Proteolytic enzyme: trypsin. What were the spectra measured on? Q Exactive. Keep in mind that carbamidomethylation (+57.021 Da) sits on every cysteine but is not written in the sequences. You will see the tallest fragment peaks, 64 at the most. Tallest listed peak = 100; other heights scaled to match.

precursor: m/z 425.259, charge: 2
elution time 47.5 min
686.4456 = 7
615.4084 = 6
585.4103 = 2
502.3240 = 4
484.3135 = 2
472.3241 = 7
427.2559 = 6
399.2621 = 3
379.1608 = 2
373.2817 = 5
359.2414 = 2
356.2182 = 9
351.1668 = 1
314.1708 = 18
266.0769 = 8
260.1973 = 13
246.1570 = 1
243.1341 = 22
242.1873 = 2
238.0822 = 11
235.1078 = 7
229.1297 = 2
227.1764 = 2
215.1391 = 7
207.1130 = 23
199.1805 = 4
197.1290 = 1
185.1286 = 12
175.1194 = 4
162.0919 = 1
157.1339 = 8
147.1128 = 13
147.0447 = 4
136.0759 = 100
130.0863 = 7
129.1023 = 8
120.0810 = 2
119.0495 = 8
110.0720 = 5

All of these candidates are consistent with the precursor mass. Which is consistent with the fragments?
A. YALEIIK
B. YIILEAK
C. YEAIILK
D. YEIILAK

It's A: YALEIIK.

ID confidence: 99%
Fragment annotation: 129.10 y1-H2O, 130.09 y1-NH3, 136.08 imm Y, 147.11 y1, 157.13 internal-AL-CO, 185.13 internal-AL, 199.18 internal-II-CO, 207.11 a2, 215.14 internal-LE-CO, 227.18 internal-II, 235.11 b2, 242.19 y2-H2O, 243.13 internal-LE, 260.20 y2, 314.17 internal-ALE, 356.22 internal-LEI, 373.28 y3, 427.26 internal-ALEI, 484.31 y4-H2O, 502.32 y4, 615.41 y5, 686.45 y6